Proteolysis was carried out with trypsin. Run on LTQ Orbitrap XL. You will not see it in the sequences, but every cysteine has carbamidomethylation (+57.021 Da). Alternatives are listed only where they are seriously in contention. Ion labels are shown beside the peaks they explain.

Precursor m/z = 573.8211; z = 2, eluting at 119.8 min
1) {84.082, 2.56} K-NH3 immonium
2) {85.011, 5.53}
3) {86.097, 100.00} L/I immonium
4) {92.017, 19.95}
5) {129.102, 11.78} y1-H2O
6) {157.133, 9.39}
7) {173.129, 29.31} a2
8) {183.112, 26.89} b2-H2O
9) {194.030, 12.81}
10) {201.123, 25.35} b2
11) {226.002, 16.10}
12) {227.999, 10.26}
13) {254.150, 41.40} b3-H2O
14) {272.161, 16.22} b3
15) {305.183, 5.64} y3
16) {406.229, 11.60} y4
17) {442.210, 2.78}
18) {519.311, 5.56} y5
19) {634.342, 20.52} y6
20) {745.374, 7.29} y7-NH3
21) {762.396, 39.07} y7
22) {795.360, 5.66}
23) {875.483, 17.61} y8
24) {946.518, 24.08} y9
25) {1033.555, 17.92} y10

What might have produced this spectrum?
LSALQDITSAK
Estimated probability: 99%
Close rivals: none in contention

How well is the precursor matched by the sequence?
Error -1.4 ppm vs. calculated m/z 573.8219.

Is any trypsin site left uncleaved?
None.